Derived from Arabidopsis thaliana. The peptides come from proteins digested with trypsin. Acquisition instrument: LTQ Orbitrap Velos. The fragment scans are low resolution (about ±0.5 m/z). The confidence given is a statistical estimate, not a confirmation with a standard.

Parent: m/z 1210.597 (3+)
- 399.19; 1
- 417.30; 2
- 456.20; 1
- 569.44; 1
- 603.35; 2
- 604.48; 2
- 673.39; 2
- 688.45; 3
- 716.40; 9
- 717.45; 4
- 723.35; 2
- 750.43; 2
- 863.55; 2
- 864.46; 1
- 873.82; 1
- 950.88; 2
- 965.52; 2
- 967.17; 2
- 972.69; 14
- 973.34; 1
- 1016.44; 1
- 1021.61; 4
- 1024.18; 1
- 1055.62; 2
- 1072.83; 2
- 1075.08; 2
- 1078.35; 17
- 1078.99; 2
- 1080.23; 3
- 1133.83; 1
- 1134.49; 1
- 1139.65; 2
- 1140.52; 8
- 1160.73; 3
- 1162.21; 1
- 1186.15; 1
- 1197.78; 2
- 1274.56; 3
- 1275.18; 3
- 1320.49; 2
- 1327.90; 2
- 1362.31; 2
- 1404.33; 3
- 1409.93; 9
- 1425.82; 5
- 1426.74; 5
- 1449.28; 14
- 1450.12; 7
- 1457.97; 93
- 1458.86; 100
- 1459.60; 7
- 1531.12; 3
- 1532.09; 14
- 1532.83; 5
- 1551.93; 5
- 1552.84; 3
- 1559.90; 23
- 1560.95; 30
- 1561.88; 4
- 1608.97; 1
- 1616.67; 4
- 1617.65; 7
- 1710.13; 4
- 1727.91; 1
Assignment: VLWIGFPPTATQC(+57.02)NDEQ(+0.98)ILHNAM(+15.99)ILFGEIER
How sure: 0.65
Next best: VLWIGFPPTATQC(+57.02)N(+0.98)DEQILHNAM(+15.99)ILFGEIER (prob. 0.10); VLWIGFPPTATQC(+57.02)NDEQILHN(+0.98)AM(+15.99)ILFGEIER (prob. 0.05)
Measured neutral mass: 3628.769 Da
Peak labels for the first candidate: 417.30 = y3+, 688.45 = a6+, 716.40 = b6+, 717.45 = b6+ iso1, 750.43 = y6+, 965.52 = y16++, 1078.35 = y28+++, 1080.23 = y18++, 1274.56 = y21++, 1327.90 = b23++, 1457.97 = y25++, 1531.12 = y26++, 1559.90 = y27++, 1616.67 = y28++